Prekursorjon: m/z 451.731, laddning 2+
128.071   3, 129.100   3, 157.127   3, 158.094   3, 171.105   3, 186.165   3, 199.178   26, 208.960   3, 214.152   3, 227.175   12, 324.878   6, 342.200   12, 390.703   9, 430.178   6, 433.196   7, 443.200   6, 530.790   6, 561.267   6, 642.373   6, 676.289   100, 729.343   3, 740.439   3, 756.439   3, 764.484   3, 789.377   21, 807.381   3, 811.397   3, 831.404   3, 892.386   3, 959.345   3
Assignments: y4+ 561.267, y5+ +D 676.289, y6+ +L 789.377, b2+ +LL 227.175, b3+ +D 342.200, y1-NH3+ 158.094, a2+ 199.178
Sequence: LLDEEQR - 0.80 / something unlisted - 0.20

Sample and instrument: Experimental condition: organism: Schwanniomyces etchellsii; strain: CECT 11406; material: yeast cells. Digestion of the proteins employed trypsin. These spectra were measured on TripleTOF 6600+.